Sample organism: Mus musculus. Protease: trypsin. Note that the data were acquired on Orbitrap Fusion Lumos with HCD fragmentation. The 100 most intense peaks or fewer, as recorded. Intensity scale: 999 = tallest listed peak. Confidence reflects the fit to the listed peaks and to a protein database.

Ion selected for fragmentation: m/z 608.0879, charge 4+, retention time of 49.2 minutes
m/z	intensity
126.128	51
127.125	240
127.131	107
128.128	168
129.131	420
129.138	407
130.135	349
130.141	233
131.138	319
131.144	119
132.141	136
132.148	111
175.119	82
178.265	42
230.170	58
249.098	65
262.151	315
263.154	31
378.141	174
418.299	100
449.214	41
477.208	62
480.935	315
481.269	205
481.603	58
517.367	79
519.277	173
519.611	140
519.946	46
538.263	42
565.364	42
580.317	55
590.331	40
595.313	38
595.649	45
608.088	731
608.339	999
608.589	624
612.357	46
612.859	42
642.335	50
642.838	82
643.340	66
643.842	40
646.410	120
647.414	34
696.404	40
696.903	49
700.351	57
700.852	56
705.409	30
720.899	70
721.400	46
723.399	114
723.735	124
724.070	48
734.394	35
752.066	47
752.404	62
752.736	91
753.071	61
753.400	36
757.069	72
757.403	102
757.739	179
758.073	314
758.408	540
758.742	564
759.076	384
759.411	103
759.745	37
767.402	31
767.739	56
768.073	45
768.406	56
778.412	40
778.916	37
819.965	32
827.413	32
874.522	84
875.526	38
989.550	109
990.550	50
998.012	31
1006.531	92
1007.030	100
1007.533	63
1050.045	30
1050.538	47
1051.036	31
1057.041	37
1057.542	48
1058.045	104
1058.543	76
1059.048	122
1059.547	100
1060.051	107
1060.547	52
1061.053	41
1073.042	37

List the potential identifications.
(+304.21)-LVEIDN(+0.98)GK(+304.21)QREFESR (confidence 99%)

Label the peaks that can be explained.
- y1+, 175.119
- y2+, 262.151
- y4+, 538.263
- y9++, 720.899
- y9+++, 480.935
- y10++, 778.412
- y10+++, 519.277
- y12+++, 595.313
- y14++, 1006.531
- b1+, 418.299
- b2+, 517.367
- b3+, 646.410
- b5+, 874.522
- b6+, 989.550
- b13+++, 723.399
- y11-NH3++, 827.413
- y14-NH3++, 998.012
- precursor++++, 608.088
- reporter ion, 126.128
- reporter ion, 127.125
- reporter ion, 127.131
- reporter ion, 128.128
- reporter ion, 129.131
- reporter ion, 129.138
- reporter ion, 130.135
- reporter ion, 130.141
- reporter ion, 131.138
- reporter ion, 131.144
- reporter ion, 132.141
- reporter ion, 132.148
- y2+ isotope, 263.154
- y9+++ isotope, 481.269
- y9+++ 2nd isotope, 481.603
- y10+++ isotope, 519.611
- y10+++ 2nd isotope, 519.946
- y12+++ isotope, 595.649
- precursor++++ isotope, 608.339
- precursor++++ 2nd isotope, 608.589
- b3+ isotope, 647.414
- y9++ isotope, 721.400
- b13+++ isotope, 723.735
- b13+++ 2nd isotope, 724.070
- y10++ isotope, 778.916
- b5+ isotope, 875.526
- b6+ isotope, 990.550
- y14++ isotope, 1007.030
- y14++ 2nd isotope, 1007.533